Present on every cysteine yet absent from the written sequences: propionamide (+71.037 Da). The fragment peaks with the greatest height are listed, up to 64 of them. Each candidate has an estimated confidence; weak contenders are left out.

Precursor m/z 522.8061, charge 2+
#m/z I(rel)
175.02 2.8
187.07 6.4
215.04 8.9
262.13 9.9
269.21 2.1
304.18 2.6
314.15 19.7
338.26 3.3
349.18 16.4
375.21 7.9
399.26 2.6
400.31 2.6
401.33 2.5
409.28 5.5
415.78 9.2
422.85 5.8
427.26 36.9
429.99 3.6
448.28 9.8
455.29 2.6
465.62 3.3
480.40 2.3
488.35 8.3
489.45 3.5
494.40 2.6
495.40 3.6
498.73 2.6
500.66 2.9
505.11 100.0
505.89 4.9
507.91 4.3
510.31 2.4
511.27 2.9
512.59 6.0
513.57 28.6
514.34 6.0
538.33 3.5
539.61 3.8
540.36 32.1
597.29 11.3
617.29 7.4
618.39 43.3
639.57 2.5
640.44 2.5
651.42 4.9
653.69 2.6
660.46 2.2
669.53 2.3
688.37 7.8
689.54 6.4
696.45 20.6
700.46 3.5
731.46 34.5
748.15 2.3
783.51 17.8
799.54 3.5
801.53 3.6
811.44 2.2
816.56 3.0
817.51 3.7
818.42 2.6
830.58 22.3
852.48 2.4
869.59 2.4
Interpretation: DVVIIGVSSR (99%)
Error: +0.1 ppm
Precursor neutral mass: 1043.598 Da
Order not shown by the fragments: D1-V2, S9-R10
Identified fragments: a2 (187.07) | b2 (215.04) | y2 (262.13) | b3 (314.15) | y3 (349.18) | a4 (399.26) | b4-H2O (409.28) | y8++ (415.78) | b4 (427.26) | y4 (448.28) | y5-NH3 (488.35) | y5-NH3 isotope (489.45) | y5 (505.11) | parent-H2O++ (513.57) | b5 (540.36) | b6 (597.29) | y6 (618.39) | b7 (696.45) | y7 (731.46) | b8 (783.51) | y8 (830.58) | b9-H2O (852.48)

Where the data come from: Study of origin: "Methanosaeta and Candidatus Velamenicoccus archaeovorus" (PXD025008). Metaproteomics of a methanogenic limonene-degrading enrichment culture containing Methanosaeta and the Omnitrophica (OP3) epibiont Candidatus Velamenicoccus archaeovorus, to study its predatory metabolism. Two replicate cultures were split by differential centrifugation into three cell fractions (10kS cells, 100S aggregates, 100S cells), each separated by SDS-PAGE into 10 gel slices. Digestion: trypsin. How were the spectra acquired? On LTQ Orbitrap Velos, using CID. The fragment scans are low resolution (about ±0.5 m/z).